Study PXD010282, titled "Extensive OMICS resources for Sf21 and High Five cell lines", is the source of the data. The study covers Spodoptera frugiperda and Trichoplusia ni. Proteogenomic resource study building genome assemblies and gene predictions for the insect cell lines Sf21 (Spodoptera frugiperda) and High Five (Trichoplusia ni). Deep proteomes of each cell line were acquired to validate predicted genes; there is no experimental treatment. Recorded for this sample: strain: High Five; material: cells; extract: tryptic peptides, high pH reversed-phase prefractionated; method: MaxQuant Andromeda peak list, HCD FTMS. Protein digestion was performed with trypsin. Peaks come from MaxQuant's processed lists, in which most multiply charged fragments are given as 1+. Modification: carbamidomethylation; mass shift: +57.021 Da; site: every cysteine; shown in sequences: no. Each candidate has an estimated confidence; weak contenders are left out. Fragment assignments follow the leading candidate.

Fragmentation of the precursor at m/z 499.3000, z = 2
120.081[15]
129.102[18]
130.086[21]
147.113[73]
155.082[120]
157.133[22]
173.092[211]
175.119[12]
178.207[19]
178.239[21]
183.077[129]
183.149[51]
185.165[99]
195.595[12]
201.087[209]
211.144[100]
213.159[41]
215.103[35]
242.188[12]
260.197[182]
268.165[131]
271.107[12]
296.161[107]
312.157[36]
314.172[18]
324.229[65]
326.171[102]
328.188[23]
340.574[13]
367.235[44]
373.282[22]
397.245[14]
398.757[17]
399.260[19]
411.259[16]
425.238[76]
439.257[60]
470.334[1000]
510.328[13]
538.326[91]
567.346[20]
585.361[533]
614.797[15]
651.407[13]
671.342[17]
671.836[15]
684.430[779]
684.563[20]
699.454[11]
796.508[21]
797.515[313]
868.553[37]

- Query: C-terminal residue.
  The residue is lysine (K).

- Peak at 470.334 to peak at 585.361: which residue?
  Between the peaks lies a gap of 115.027, matching aspartate (D), for which the residue mass is 115.027.

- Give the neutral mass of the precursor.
  It comes to 996.585 Da, via (m/z − 1.00728) × 2.

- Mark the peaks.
  y1 +K 147.113, y2 +L 260.197, y3 +L 373.282, y4 +P 470.334, y5 +D 585.361, y6 +V 684.430, y7 +I 797.515, y7++ 399.260, y8 +A 868.553, b2 +EA 201.087, b3 +I 314.172, y1-H2O 129.102, y1-NH3 130.086, y2-H2O 242.188, y5-H2O 567.346, b2-H2O 183.077, b3-H2O 296.161, a2 173.092, PL-CO internal 183.149, IV-CO internal 185.165, PL internal 211.144, IV internal 213.159, VD internal 215.103, VDP internal 312.157, PLL internal 324.229, DPL internal 326.171, IVD internal 328.188, IVDP internal 425.238, DPLL internal 439.257

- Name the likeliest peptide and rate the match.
  EAIVDPLLK
Probability: 99%

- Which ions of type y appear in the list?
  y1, y2, y3, y4, y5, y6, y7 and y8.